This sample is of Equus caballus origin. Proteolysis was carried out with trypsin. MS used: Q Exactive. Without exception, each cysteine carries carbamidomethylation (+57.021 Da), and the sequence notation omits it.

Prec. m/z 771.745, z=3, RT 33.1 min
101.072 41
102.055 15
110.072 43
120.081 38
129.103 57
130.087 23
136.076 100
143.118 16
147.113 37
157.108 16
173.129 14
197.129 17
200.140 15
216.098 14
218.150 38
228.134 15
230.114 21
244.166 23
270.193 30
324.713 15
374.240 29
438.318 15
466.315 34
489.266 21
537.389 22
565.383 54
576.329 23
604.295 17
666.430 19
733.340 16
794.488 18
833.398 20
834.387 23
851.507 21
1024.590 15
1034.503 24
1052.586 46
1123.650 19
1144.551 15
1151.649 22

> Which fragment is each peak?
y1-H2O 129.103, b5 565.383, b10 1052.586, imm. Q 101.072, y2 218.150, y1 147.113, b4 466.315, b2 270.193, y4 374.240, y10 1034.503, y8 834.387, b11++ 576.329, y1-NH3 130.087, a5 537.389, b11 1151.649, internal-TQ 230.114, y5 489.266, b8 851.507, b6 666.430, b7 794.488, y6 604.295, internal-PV 197.129, y7 733.340, a4 438.318, y11-H2O 1144.551, a10 1024.590, y2-H2O 200.140, internal-VQ 228.134, b6-H2O++ 324.713, internal-QS 216.098

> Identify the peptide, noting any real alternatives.
RIPVVTQGSNVQSLTQ[+0.9840]DDGVAK
Probability: 0.90
Other possibilities: RIPVVTQGSNVQSLTQDDGVAK picked at isotope +1 (0.05)
A deamidated peptide is hard to tell from a heavier isotope of the unmodified one.

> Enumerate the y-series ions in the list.
y1, y2, y4, y5, y6, y7, y8 and y10.

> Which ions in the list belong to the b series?
b2, b4, b5, b6, b7, b8, b10 and b11.